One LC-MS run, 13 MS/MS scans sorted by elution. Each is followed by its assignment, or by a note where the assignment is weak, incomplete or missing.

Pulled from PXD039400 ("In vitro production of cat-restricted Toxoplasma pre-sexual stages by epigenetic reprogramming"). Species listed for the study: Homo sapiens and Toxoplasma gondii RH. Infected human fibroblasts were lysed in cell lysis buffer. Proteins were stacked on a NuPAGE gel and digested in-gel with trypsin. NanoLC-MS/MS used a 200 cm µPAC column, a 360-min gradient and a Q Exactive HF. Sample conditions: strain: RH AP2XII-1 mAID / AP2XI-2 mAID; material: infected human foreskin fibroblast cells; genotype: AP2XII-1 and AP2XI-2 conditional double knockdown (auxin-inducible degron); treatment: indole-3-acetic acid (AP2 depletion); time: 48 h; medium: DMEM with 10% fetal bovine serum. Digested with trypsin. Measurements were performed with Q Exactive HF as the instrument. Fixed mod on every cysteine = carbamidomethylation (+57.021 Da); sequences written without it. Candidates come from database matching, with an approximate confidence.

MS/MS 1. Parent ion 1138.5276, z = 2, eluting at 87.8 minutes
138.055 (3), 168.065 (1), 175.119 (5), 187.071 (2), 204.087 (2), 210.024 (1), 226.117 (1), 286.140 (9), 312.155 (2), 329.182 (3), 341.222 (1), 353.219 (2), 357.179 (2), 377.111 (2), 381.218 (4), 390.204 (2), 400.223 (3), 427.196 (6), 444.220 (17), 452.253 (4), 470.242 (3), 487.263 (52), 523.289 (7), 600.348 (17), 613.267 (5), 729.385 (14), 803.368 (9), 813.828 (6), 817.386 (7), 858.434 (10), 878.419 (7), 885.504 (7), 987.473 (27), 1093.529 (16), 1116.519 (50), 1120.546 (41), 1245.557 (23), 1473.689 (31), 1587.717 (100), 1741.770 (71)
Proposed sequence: EGVIAAM[Oxidation]GGDLEEEEELPQSR picked at isotope +1
Match probability: 99%
Modified residues: oxidation on M7
Formula: C93H151N25O39S
Theoretical neutral mass: 2274.0322 Da
From protein: Hsp70-Hsp90 organising protein (BN1205_055940, V4Z8C9)
Order not shown by the fragments: E1-G2, I4-M7, G8-L11, P18-S20
Matched peaks: y1 = 175.119, y4 = 487.263, y5 = 600.348, y6 = 729.385, y7 = 858.434, y8 = 987.473, y9 = 1116.519, y10 = 1245.557, y14 = 1587.717, b2 = 187.071, b3 = 286.140, b4-H2O = 381.218, b5-H2O = 452.253, b6-H2O = 523.289, internal PQ = 226.117, internal GVIA = 341.222, internal M[Oxidation]GGD = 377.111

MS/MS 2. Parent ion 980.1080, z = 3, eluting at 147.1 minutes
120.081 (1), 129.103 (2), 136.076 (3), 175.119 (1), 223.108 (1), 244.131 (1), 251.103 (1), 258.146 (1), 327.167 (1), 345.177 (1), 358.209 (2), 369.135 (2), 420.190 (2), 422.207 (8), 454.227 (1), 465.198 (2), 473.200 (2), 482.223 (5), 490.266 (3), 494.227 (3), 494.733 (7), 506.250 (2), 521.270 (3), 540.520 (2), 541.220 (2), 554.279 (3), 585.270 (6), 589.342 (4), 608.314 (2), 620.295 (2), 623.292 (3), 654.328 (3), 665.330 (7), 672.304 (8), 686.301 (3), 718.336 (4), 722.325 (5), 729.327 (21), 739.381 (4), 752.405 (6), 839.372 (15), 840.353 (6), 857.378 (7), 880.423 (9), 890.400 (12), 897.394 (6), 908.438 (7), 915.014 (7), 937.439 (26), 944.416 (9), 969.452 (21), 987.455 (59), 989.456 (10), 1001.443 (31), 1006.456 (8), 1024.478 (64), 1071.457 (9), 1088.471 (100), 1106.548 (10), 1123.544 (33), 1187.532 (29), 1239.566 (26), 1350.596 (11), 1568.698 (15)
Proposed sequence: VKDFVYSEGVDMESYVSGSQGSYM[Oxidation]QK picked at isotope +2
Match probability: 99%
Modified residues: oxidation on M24
Formula: C127H190N30O46S2
Theoretical neutral mass: 2935.2892 Da
Order not shown by the fragments: V1-F4, S7-D11, M12-S14, M24-K26
Matched peaks: y3 = 422.207, y4 = 585.270, y5 = 672.304, y6 = 729.327, y7 = 857.378, y8 = 944.416, y9 = 1001.443, y10 = 1088.471, y11 = 1187.532, y12 = 1350.596, b4 = 490.266, b5 = 589.342, b6 = 752.405, b11 = 1239.566, b11^2+ = 620.295, y1-H2O = 129.103, y2-NH3 = 258.146, y3-CH4SO = 358.209, y4-CH4SO = 521.270, y6-CH4SO = 665.330, y7-H2O = 839.372, y7-NH3 = 840.353, y7-H2O^2+ = 420.190, y9-CH4SO = 937.439, y10-NH3 = 1071.457, y11-CH4SO = 1123.544, b10-H2O = 1106.548, b10-NH3^2+ = 554.279, b14-H2O = 1568.698, internal YS-CO = 223.108, internal KD = 244.131, internal YS = 251.103, F immonium = 120.081, Y immonium = 136.076

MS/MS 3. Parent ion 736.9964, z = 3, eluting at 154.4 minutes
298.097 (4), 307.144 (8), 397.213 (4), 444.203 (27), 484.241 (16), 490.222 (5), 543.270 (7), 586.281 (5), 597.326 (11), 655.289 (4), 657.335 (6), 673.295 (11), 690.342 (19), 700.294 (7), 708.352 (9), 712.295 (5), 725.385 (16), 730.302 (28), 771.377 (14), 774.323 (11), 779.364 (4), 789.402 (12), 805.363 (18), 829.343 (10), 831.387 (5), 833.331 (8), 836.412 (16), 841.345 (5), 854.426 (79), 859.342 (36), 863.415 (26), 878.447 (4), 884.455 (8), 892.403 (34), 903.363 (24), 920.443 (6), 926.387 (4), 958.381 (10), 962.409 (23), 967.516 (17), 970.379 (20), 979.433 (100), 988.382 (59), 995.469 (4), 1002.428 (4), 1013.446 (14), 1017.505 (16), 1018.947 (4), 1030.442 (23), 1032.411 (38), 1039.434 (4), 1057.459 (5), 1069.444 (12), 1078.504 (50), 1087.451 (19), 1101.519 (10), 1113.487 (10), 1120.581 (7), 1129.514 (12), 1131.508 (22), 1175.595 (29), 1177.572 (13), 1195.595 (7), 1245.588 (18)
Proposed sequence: GIISYTDEEVVSSDFVHCK plus an aluminium ion in place of three protons (+23.958 Da), site not determined
Match probability: 90%
Matched peaks: y2 = 307.144, y3 = 444.203, y4 = 543.270, y5 = 690.342, y6 = 805.363, y7 = 892.403, y8 = 979.433, y8^2+ = 490.222, y9 = 1078.504, y10 = 1177.572, y12^2+ = 730.302, b8 = 903.363, b9 = 1032.411, y8-NH3 = 962.409, y14-H2O^2+ = 829.343, b10-H2O = 1113.487

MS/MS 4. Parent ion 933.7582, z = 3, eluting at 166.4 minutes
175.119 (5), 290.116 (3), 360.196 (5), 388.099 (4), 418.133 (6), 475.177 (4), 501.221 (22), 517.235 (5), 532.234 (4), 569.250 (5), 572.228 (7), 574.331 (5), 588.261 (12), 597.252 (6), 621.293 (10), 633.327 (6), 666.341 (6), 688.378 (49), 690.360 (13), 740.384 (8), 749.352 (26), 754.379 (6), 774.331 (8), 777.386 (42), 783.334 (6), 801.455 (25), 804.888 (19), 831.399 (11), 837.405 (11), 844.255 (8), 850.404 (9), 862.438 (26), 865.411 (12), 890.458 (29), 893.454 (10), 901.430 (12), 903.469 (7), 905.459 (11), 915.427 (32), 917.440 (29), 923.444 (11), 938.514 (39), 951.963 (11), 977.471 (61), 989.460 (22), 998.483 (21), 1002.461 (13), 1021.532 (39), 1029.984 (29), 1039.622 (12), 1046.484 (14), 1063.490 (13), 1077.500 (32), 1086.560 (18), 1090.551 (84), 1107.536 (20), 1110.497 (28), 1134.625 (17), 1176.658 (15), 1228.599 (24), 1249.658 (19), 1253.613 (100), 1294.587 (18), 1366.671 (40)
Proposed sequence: MSAETSMGTDITEEDLM[Oxidation]HINTLANR picked at isotope +3
Match probability: 85%
Modified residues: oxidation on M17
Formula: C112H186N32O45S3
Theoretical neutral mass: 2795.2412 Da
From protein: Nucleolar protein NOP5, putative (BN1205_043760, B9QF67)
Order not shown by the fragments: M1-A3, E4-M7, G8-D10, I11-M17, T21-L22, A23-N24
Matched peaks: y1 = 175.119, y3 = 360.196, y5 = 574.331, y6 = 688.378, y7 = 801.455, y8 = 938.514, y15^2+ = 893.454, y18^2+ = 1029.984, b3 = 290.116, y11-CH4SO = 1249.658, y13-H2O^2+ = 777.386

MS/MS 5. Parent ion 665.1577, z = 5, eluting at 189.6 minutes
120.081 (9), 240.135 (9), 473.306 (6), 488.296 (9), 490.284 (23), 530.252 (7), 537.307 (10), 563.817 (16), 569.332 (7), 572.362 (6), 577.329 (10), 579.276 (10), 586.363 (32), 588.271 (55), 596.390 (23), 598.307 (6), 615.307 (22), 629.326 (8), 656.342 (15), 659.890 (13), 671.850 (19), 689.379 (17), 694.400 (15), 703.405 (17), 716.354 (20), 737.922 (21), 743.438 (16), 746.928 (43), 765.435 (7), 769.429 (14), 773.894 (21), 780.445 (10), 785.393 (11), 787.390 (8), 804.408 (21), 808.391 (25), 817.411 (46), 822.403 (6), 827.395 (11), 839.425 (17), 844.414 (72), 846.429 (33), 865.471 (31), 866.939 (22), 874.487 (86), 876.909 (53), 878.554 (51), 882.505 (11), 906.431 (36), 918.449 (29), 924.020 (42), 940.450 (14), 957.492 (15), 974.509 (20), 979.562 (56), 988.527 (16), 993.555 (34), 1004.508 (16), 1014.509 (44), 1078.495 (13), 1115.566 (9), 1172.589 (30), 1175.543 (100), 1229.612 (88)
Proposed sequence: RHFKPVLPPVFSSPTGVVTVPCNDTDLVNK picked at isotope +1
Match probability: 90%
Modified residues: only the fixed ones
Formula: C150H238N40O43S
Theoretical neutral mass: 3319.7387 Da
From protein: Pyrophosphate--fructose 6-phosphate 1-phosphotransferase (BN1205_067980, B9Q857)
Order not shown by the fragments: R1-K4, P5-P8, P9-V10, P14-G16, V18-V20, T25-D26, L27-K30
Matched peaks: y4 = 473.306, y6 = 689.379, y7 = 804.408, y8 = 918.449, y9 = 1078.495, y10 = 1175.543, y10^2+ = 588.271, y14^2+ = 787.390, b4 = 569.332, b8^2+ = 488.296, b10^2+ = 586.363, b11^2+ = 659.890, b12^2+ = 703.405, b13^2+ = 746.928, b16^2+ = 874.487, b17^2+ = 924.020, y10-H2O^2+ = 579.276, y17-NH3^2+ = 906.431, b12-H2O^2+ = 694.400, b13-H2O^2+ = 737.922, b16-H2O^2+ = 865.471, F immonium = 120.081

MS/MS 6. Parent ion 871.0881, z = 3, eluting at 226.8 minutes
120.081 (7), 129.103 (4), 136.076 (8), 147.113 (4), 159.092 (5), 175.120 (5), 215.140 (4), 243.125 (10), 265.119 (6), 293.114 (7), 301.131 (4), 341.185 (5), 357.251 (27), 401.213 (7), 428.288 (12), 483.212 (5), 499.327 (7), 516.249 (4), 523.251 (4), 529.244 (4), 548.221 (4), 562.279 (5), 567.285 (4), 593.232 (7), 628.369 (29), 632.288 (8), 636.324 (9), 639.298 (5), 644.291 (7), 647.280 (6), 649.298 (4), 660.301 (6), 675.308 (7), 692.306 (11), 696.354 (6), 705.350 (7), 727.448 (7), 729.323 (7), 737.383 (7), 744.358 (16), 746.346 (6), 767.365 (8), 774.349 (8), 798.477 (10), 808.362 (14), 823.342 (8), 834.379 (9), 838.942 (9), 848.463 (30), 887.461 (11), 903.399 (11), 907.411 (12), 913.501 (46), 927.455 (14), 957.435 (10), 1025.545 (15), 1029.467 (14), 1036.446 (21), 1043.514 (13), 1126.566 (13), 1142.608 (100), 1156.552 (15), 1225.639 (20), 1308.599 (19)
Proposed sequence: YEWNVMNQAALM[Oxidation]TQDAVEAAPIK picked at isotope +2
Match probability: 85%
Competing matches: YEWNVM[Oxidation]NQAALMTQDAVEAAPIK picked at isotope +2 - 5%
Modified residues: oxidation on M12
Formula: C114H177N29O37S2
Theoretical neutral mass: 2608.2302 Da
Order not shown by the fragments: Y1-E2, W3-N4, N7-A9, A10-M12, T13-Q14, A16-V17, P21-I22
Matched peaks (best match): y1 = 147.113, y3 = 357.251, y4 = 428.288, y5 = 499.327, y6 = 628.369, y8 = 798.477, y9 = 913.501, y11 = 1142.608, y14^2+ = 737.383, b2 = 293.114, b4 = 593.232, b5 = 692.306, b6 = 823.342, y1-H2O = 129.103, y12-CH4SO = 1225.639, y12-H2O^2+ = 636.324, a2 = 265.119, internal WN = 301.131, internal EWNV = 529.244, Y immonium = 136.076, W immonium = 159.092

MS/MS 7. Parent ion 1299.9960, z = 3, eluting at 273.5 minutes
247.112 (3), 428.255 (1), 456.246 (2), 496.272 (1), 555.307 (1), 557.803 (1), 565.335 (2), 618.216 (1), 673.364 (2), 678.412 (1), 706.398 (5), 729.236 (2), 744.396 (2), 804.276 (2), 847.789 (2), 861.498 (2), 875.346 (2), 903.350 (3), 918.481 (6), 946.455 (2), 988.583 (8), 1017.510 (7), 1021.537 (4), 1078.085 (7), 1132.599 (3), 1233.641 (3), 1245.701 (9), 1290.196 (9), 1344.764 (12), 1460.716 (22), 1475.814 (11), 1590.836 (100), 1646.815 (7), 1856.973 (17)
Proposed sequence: RGPANPLPDTIIVMDPKPEIPVVQPEEM[Oxidation]DEGVLGPM picked at isotope +1
Match probability: 80%
Matched peaks: y2 = 247.112, b5 = 496.272, b7 = 706.398, b9 = 918.481, b11 = 1132.599, b12 = 1245.701, b13 = 1344.764, b14 = 1475.814, b15 = 1590.836, b19^2+ = 1021.537, b20^2+ = 1078.085, b11-H2O^2+ = 557.803, internal PKPEI = 565.335

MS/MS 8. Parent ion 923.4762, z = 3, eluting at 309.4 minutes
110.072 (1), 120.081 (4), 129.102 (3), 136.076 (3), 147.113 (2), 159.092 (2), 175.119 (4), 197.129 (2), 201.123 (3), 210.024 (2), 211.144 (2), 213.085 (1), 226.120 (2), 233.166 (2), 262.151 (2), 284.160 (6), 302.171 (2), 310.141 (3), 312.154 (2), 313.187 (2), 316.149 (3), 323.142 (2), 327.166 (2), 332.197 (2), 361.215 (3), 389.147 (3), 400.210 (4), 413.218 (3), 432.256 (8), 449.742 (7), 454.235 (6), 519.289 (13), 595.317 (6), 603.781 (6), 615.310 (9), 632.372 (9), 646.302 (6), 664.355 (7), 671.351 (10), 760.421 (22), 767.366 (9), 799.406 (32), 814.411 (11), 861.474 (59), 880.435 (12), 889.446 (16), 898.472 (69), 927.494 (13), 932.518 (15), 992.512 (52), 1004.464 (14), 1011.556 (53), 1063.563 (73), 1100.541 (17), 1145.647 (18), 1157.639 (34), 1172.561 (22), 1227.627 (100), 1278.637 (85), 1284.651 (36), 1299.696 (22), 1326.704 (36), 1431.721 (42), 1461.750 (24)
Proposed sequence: RISAQDQVLSEVYSQAMTQLSAVSR picked at isotope +1
Match probability: 99%
Modified residues: none
Formula: C116H195N35O41S
Theoretical neutral mass: 2766.3970 Da
Order not shown by the fragments: R1-D6, S10-E11, S14-Q15
Matched peaks: y1 = 175.119, y2 = 262.151, y3 = 361.215, y4 = 432.256, y5 = 519.289, y6 = 632.372, y7 = 760.421, y8 = 861.474, y9 = 992.512, y10 = 1063.563, y12 = 1278.637, b6 = 671.351, b7 = 799.406, b7^2+ = 400.210, b8 = 898.472, b8^2+ = 449.742, b9 = 1011.556, b11 = 1227.627, b12 = 1326.704, b6-H2O^2+ = 327.166, internal IS = 201.123, internal SEV = 316.149, Y immonium = 136.076

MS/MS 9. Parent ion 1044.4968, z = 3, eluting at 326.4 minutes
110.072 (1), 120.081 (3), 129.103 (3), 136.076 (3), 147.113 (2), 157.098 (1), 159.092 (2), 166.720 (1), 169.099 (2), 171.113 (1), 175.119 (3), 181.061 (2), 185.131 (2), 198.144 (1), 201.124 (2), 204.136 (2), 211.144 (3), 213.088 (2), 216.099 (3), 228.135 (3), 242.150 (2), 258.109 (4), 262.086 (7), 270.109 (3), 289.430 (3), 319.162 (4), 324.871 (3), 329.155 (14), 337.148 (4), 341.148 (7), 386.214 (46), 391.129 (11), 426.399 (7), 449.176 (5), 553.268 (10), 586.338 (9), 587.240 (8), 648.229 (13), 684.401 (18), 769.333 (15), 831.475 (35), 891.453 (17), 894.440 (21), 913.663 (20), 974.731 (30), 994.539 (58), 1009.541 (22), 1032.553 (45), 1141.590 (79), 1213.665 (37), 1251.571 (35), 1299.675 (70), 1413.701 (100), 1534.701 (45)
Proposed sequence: M[Oxidation]NEQEWNDVINTNLNSAFYFSSHIIK picked at isotope +1
Match probability: 85%
Modified residues: oxidation on M1
Formula: C139H204N36O45S
Theoretical neutral mass: 3129.4502 Da
From protein: 3-oxoacyl-[acyl-carrier-protein] reductase (BN1205_006670, B6KU18)
Order not shown by the fragments: M1-N2, Q4-E5, W6-N15, S16-F18, S21-I25
Matched peaks: y1 = 147.113, y6 = 684.401, y7 = 831.475, y8 = 994.539, y11 = 1299.675, b2 = 262.086, b3 = 391.129, b5 = 648.229, y1-H2O = 129.103, internal NT = 216.099, internal IN = 228.135, internal EQ = 258.109, H immonium = 110.072, F immonium = 120.081, Y immonium = 136.076, W immonium = 159.092

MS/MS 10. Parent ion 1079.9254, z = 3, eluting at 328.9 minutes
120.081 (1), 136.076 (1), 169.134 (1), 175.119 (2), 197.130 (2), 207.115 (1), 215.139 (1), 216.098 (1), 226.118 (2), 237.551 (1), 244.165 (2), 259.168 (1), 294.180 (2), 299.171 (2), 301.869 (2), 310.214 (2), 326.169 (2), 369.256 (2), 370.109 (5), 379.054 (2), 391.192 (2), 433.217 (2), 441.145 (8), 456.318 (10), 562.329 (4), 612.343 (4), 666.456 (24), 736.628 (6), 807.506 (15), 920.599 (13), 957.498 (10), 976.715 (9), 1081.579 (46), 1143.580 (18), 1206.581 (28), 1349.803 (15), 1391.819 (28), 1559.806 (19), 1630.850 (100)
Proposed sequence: RVLPVELIGTEALQSPTLLNAM[Oxidation]LEQIESR picked at isotope +1
Match probability: 85%
Modified residues: oxidation on M22
Formula: C141H242N38O46S
Theoretical neutral mass: 3235.7486 Da
From protein: Putative transmembrane protein (BN1205_044900, B9PU35)
Order not shown by the fragments: R1-L3, P4-L7, G9-L13, Q14-S15, P16-L19, N20-I26, E27-S28
Matched peaks: y1 = 175.119, y3 = 391.192, y10 = 1206.581, y14 = 1630.850, b3 = 369.256, b7 = 807.506, b8 = 920.599, b13 = 1391.819, y8-CH4SO = 957.498, internal PV-CO = 169.134, internal PV = 197.130, internal TL = 215.139, internal QS = 216.098, internal LNA = 299.171, internal VLP = 310.214, internal PVE = 326.169

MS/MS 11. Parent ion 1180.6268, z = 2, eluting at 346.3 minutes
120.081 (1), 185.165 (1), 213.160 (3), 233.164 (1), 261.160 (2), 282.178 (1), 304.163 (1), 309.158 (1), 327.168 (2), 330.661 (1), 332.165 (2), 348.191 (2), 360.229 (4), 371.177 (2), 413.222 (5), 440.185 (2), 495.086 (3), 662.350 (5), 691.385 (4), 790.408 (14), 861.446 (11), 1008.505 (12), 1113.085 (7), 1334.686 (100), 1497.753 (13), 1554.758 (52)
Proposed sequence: VLFISMLGYPTQFAQLECLK picked at isotope +2
Match probability: 90%
Modified residues: only the fixed ones
Formula: C110H172N24O29S2
Theoretical neutral mass: 2357.2163 Da
From protein: AP-1 complex subunit gamma (BN1205_098730, B6K954)
Order not shown by the fragments: V1-L2, I4-M6, G8-Y9, P10-Q12, L16-K20
Matched peaks: y5 = 662.350, y6 = 790.408, y7 = 861.446, y8 = 1008.505, y11 = 1334.686, y13 = 1554.758, b2 = 213.160, b3 = 360.229, b6 = 691.385, b13 = 1497.753, a2 = 185.165, internal LF-CO = 233.164, internal LF = 261.160, internal PTQ = 327.168, internal ISM = 332.165, internal FIS = 348.191, F immonium = 120.081

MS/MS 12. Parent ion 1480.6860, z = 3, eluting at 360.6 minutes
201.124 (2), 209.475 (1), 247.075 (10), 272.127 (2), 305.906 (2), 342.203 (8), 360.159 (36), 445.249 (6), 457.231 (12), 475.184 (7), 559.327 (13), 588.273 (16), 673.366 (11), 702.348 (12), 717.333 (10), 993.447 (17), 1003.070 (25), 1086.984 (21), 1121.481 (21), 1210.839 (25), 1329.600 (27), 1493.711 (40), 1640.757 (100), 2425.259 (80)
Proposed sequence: MDLIDLEDDTIDAQVLNSMAVTQEHFTSALQCCNPSSLR picked at isotope +2
Match probability: 45%
Competing matches: MDLIDLEDDTIDAQVLN[Deamidated]SMAVTQEHFTSALQCCNPSSLR picked at isotope +1 - 10%
Matched peaks (best match): y5 = 559.327, y6 = 673.366, y9 = 1121.481, y14 = 1640.757, b2 = 247.075, b3 = 360.159, b5 = 588.273, internal VT = 201.124, internal PSS = 272.127, internal DLI = 342.203, internal DLID = 457.231

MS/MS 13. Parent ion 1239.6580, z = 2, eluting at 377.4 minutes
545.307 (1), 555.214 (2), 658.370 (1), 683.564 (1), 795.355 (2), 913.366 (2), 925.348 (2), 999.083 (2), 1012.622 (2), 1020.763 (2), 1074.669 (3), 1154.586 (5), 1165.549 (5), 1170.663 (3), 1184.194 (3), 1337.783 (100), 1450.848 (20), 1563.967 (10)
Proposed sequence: SAAEYFDEIIPVELLQLGDVVR picked at isotope +2
Match probability: 60%
Matched peaks: y5 = 545.307, y9 = 1012.622, y12 = 1337.783, y13 = 1450.848, y14 = 1563.967, b8 = 913.366, internal EYFD = 555.214